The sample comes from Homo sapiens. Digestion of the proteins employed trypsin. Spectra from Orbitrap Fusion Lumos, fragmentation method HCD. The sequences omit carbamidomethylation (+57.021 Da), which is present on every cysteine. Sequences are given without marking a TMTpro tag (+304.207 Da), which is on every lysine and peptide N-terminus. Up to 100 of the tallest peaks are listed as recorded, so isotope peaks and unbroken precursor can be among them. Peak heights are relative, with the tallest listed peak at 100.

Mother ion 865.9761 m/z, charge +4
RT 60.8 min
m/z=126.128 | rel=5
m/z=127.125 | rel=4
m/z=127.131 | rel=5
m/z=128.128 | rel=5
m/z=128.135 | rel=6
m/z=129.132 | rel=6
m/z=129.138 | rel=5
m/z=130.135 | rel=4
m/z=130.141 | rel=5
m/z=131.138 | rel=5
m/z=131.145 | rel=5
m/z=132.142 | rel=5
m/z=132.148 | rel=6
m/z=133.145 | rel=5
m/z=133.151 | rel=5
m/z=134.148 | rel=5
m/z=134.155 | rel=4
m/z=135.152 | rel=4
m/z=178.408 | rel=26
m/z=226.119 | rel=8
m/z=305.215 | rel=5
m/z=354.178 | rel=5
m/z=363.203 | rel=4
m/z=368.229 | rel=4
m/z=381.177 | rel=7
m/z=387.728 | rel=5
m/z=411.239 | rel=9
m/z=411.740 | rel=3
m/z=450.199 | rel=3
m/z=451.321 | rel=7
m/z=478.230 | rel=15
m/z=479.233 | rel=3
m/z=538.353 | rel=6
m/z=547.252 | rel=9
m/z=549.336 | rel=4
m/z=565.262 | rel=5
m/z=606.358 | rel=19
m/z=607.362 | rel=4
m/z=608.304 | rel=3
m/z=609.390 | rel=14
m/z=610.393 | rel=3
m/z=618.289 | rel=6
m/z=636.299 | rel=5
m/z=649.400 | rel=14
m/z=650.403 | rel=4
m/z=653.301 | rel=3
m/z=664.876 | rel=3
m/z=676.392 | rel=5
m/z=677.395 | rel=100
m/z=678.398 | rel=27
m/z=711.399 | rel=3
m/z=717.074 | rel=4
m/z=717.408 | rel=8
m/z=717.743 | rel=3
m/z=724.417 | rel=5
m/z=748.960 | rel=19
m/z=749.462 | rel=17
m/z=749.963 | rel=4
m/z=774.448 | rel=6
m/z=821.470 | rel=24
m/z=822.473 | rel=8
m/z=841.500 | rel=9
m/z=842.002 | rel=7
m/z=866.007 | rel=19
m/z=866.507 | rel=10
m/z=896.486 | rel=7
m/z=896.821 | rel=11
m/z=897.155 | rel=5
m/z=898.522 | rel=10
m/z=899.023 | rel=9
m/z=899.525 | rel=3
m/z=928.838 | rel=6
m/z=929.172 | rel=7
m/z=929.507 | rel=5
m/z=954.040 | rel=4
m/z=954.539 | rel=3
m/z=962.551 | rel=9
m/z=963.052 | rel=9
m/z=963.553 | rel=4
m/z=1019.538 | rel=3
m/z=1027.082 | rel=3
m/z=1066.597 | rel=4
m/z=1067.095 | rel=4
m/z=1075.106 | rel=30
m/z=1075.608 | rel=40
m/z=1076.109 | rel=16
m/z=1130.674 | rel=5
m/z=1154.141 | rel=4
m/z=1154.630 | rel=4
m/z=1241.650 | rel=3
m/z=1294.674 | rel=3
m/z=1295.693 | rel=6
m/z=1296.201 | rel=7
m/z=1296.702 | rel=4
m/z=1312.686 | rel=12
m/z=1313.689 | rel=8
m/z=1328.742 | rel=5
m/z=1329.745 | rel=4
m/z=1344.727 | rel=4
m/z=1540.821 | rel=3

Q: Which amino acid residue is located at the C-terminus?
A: Residue: lysine (K).

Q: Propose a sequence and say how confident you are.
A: PFGAPPPADSAPQQNGQPLRPLVPDASK
Confidence: very high, 99%
Also possible: none

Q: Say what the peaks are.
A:
* 126.13 = tag reporter
* 127.13 = tag reporter
* 127.13 = tag reporter
* 128.13 = tag reporter
* 128.14 = tag reporter
* 129.13 = tag reporter
* 129.14 = tag reporter
* 130.14 = tag reporter
* 130.14 = tag reporter
* 131.14 = tag reporter
* 131.15 = tag reporter
* 132.14 = tag reporter
* 132.15 = tag reporter
* 133.15 = tag reporter
* 133.15 = tag reporter
* 134.15 = tag reporter
* 134.16 = tag reporter
* 135.15 = tag reporter
* 226.12 = int PQ
* 305.22 = cleaved tag
* 354.18 = int PQQ
* 363.20 = int APPP
* 381.18 = int PPAD
* 411.24 = y5²⁺
* 411.74 = y5²⁺ 13C
* 451.32 = y1
* 478.23 = int PPPAD
* 479.23 = int PPPAD 13C
* 538.35 = y2
* 549.34 = b2
* 565.26 = int PPPADS
* 606.36 = b3
* 607.36 = b3 13C
* 609.39 = y3
* 610.39 = y3 13C
* 649.40 = a4
* 650.40 = a4 13C
* 653.30 = int PQQNGQ
* 677.40 = b4
* 678.40 = b4 13C
* 717.07 = y17³⁺
* 717.41 = y17³⁺ 13C
* 717.74 = y17³⁺ 13C2
* 724.42 = y4
* 748.96 = y11²⁺
* 749.46 = y11²⁺ 13C
* 749.96 = y11²⁺ 13C2
* 774.45 = b5
* 821.47 = y5
* 822.47 = y5 13C
* 841.50 = y13²⁺
* 842.00 = y13²⁺ 13C
* 896.49 = y23³⁺
* 896.82 = y23³⁺ 13C
* 897.16 = y23³⁺ 13C2
* 898.52 = y14²⁺
* 899.02 = y14²⁺ 13C
* 899.53 = y14²⁺ 13C2
* 928.84 = y24³⁺
* 929.17 = y24³⁺ 13C
* 929.51 = y24³⁺ 13C2
* 954.04 = y15-NH3²⁺
* 954.54 = y15-NH3²⁺ 13C
* 962.55 = y15²⁺
* 963.05 = y15²⁺ 13C
* 963.55 = y15²⁺ 13C2
* 1066.60 = y17-NH3²⁺
* 1067.10 = y17-NH3²⁺ 13C
* 1075.11 = y17²⁺
* 1075.61 = y17²⁺ 13C
* 1076.11 = y17²⁺ 13C2
* 1130.67 = y8
* 1154.14 = y19²⁺
* 1241.65 = b10
* 1294.67 = b11-H2O
* 1295.69 = y22²⁺
* 1296.20 = y22²⁺ 13C
* 1296.70 = y22²⁺ 13C2
* 1312.69 = b11
* 1313.69 = b11 13C